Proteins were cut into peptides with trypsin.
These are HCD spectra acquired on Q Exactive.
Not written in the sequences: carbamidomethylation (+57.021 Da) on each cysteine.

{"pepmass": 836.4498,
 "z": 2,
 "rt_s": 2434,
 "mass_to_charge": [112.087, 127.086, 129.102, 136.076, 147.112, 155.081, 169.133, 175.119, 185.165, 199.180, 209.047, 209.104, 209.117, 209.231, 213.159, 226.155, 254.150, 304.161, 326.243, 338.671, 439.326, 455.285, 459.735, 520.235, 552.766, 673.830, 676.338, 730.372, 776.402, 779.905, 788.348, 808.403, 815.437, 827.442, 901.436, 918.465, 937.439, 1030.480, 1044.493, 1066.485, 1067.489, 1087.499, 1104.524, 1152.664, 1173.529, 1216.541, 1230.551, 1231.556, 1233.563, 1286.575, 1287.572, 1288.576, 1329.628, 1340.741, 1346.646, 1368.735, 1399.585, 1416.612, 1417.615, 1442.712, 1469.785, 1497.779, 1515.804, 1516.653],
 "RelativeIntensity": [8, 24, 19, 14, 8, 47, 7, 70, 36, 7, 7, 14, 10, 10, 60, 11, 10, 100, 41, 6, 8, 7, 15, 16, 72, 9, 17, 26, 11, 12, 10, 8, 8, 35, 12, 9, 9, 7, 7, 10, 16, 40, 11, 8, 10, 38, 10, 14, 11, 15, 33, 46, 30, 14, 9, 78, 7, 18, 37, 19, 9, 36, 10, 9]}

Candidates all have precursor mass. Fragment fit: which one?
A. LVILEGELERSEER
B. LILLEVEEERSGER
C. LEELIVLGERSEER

A - LVILEGELERSEER.

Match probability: 0.99
Annotated peaks:
immonium R-NH3: 112.087
y1: 175.119
a2: 185.165
b2: 213.159
y2: 304.161
b3: 326.243
b4: 439.326
internal-VILE: 455.285
y7++: 459.735
y4: 520.235
y9++: 552.766
y11++: 673.830
y5: 676.338
y12++: 730.372
y13++: 779.905
y6-NH3: 788.348
precursor-H2O++: 827.442
y7-NH3: 901.436
y7: 918.465
y8-NH3: 1030.480
y9-NH3: 1087.499
y9: 1104.524
b10: 1152.664
y10-NH3: 1216.541
y10: 1233.563
y11-NH3: 1329.628
a12: 1340.741
y11: 1346.646
b12: 1368.735
y12-NH3: 1442.712
a13: 1469.785
b13: 1497.779